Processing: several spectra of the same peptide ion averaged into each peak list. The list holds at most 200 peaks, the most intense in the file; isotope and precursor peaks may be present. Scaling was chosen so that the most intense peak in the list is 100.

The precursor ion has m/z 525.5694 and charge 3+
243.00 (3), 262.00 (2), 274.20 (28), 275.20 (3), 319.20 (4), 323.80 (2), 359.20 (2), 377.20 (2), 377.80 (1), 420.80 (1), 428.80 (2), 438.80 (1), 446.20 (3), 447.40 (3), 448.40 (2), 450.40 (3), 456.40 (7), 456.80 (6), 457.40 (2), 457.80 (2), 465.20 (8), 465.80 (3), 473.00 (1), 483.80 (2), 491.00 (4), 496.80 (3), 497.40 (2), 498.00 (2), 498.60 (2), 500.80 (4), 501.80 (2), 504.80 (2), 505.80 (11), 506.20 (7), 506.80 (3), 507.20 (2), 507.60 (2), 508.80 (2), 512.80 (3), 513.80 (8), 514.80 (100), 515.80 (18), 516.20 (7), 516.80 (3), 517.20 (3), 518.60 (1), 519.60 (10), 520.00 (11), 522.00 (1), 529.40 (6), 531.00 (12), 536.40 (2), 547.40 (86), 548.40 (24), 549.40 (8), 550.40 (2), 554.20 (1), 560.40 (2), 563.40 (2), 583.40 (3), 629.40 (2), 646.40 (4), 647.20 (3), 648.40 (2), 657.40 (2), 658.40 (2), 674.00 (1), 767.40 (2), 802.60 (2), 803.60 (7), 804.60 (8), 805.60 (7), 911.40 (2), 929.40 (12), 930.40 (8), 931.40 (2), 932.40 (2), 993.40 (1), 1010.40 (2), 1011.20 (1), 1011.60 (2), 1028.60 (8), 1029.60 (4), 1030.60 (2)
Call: NFSSM[+15.9949]STSAVPMGSR
Confidence in the match: secure, 99%
Other candidates: none close
Modifications: oxidation on M5
Formula: C63H103N19O24S2
Theoretical neutral mass: 1573.6865 Da
Share of listed intensity explained: 59%
Assignments: y5 2+ 274.20, y3 319.20, y4 450.40, b10-H2O 2+ 505.80, b10 2+ 514.80, parent-H2O 3+ 520.00, y5-H2O 529.40, y5 547.40, y5 iso1 548.40, b5 583.40, y6 646.40, y8 804.60, b9 929.40, b9 iso1 930.40, b10 1028.60, b10 iso1 1029.60

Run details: The origin of the sample is Danio rerio. The peptide ions were fragmented by CID. Expect fragment mass errors of up to 0.5 m/z.